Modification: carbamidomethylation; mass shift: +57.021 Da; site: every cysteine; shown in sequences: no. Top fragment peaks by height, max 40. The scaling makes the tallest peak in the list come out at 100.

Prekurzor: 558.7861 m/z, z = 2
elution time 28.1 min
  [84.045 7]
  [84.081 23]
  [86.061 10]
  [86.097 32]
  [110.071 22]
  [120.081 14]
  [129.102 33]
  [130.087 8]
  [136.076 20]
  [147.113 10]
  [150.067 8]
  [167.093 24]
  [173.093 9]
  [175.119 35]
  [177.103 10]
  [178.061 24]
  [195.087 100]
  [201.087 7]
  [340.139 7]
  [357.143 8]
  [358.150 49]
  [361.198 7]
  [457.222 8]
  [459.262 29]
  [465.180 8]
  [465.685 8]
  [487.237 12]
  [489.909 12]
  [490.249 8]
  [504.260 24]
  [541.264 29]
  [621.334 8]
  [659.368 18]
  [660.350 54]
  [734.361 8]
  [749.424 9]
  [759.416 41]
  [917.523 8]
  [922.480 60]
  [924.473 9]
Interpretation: GHYVGVPTMR
Match confidence: 99%
Modified residues: none
Precursor mass error: +2.7 ppm
Explained intensity: 55%
Backbone bonds with an ion: 5 of 9
From protein: Nebulin (Neb, A0A571BF58)
Protein positions: 4983-4992
Organism: Mus musculus
Order not shown by the fragments: G1-H2, G5-V6, P7-M9
Peaks accounted for:
ion	m/z
y1	175.119
y4	504.260
y6	660.350
y7	759.416
y8	922.480
b2	195.087
b3	358.150
b4	457.222
y4-NH3	487.237
b3-H2O	340.139
a2	167.093
imm. H	110.071
imm. Y	136.076

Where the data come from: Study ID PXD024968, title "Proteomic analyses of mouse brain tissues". Biological source: Mus musculus. The protease here was trypsin. Instrument = Q Exactive HF; fragmentation = HCD.